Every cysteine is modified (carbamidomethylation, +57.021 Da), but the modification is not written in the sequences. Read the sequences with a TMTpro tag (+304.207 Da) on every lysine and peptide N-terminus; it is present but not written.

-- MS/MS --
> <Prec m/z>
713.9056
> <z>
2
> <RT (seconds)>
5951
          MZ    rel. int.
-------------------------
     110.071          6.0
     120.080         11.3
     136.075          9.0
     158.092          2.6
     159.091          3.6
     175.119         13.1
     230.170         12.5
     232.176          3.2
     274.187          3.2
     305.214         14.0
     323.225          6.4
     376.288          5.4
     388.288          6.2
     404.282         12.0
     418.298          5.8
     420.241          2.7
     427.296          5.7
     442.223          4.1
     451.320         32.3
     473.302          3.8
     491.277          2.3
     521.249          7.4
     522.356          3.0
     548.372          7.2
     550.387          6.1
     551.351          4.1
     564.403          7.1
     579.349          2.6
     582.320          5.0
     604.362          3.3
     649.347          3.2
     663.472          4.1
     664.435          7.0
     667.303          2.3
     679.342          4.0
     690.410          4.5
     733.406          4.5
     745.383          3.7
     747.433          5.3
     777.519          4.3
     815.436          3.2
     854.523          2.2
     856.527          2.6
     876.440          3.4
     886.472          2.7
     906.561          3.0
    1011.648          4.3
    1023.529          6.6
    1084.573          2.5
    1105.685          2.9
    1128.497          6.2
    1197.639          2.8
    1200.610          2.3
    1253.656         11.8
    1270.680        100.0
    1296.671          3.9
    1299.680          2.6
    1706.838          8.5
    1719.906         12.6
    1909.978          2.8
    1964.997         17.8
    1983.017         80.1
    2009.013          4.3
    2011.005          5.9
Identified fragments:
y1+	175.119
y2+	274.187
y4+	521.249
y8+	1023.529
b1+	404.282
b2+	551.351
b3+	664.435
b4+	777.519
b5+	906.561
y1-NH3+	158.092
a1+	376.288
F immonium	120.080
cleaved tag	305.214
Putative IDs:
1) VFLLECSVR - 0.90
Modifications: only the fixed ones; Elemental formula: C58[13C]7H108N14[15N]2O17S; Theoretical neutral mass: 1425.7975 Da; Mass error: -0.6 ppm; Explained intensity: 17%; Protein: Ubiquitin carboxyl-terminal hydrolase 24 (Usp24, B1AY13); Neutral mass: 1425.797 Da

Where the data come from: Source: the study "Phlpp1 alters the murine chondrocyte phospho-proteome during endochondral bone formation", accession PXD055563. Organism(s): Mus musculus. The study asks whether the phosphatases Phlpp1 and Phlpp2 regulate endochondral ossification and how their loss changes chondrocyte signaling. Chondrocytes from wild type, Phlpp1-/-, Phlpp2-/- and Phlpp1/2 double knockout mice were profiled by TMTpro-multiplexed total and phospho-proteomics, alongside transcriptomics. Sample conditions: material: chondrocytes; extract: total protein (unenriched); fraction: 04. The protease here was trypsin. These spectra were measured on Orbitrap Fusion Lumos.